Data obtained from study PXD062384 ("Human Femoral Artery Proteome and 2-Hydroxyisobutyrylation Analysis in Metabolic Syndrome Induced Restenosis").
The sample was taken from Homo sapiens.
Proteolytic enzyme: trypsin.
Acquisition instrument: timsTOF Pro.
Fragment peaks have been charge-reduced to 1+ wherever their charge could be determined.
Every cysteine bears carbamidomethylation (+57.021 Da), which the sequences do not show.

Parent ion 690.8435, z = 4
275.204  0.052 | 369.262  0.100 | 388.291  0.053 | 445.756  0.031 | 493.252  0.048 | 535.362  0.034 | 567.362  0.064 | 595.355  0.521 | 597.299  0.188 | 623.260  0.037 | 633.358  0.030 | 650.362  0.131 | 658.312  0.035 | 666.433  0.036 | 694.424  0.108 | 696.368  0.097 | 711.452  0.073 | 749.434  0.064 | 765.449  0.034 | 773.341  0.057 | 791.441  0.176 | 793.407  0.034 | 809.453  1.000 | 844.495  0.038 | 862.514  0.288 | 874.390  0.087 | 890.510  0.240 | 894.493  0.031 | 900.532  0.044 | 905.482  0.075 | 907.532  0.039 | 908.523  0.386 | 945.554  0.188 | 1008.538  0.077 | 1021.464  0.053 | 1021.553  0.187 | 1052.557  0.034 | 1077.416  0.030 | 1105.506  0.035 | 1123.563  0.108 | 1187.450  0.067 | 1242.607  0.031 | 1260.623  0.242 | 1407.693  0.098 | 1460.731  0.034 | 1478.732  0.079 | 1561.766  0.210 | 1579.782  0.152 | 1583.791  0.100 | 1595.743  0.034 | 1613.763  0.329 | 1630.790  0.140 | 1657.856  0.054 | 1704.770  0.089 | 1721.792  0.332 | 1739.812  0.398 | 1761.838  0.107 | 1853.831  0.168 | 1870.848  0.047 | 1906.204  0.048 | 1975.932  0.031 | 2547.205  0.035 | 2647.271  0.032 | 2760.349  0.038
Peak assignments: 275.204 y2, 388.291 y3, 535.362 y4, 765.449 y6, 894.493 y7, 1008.538 y8, 1123.563 y9, 1260.623 y10, 1407.693 y11, 1478.732 y12, 1579.782 y13, 1739.812 y14, 1870.848 y15, 2647.271 y22, 369.262 b3, 595.355 b5, 694.424 b6, 791.441 b7, 890.510 b8, 445.756 b8++, 1021.553 b9, 1242.607 y10-H2O, 1460.731 y12-H2O, 1561.766 y13-H2O, 1721.792 y14-H2O, 1853.831 y15-NH3, 567.362 a5, 666.433 a6, 862.514 a8, 2760.349 prec
Interpretation: LVRPEVD[-18.0106]VMCTAFHDNEETFLKK [0.75]